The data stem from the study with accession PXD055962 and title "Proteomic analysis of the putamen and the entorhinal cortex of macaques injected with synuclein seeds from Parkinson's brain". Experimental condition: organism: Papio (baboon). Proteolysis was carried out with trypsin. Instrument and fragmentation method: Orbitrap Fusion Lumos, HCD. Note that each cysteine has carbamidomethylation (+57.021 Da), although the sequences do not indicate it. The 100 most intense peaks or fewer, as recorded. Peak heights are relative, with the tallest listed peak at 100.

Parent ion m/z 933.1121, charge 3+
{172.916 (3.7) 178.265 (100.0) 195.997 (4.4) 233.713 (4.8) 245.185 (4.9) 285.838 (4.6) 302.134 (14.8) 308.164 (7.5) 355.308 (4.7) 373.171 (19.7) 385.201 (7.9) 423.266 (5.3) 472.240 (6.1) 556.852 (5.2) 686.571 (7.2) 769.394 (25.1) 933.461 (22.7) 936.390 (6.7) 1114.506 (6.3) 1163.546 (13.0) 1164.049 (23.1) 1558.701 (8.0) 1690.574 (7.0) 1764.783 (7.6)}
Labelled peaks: 302.134 = b3 | 308.164 = y7^2 | 373.171 = b4 | 385.201 = y9^2 | 472.240 = b5 | 769.394 = y9 | 1114.506 = y12 | 1163.546 = y23^2 | 1164.049 = y23^2 isotope
Candidates, best first: {"SDVAVPLTLHGYSDLDSEEPGPGGAASR": "probable, 90%"}
Mods: none
Formula: C119H185N33O45
Calculated mass: 2796.3202 Da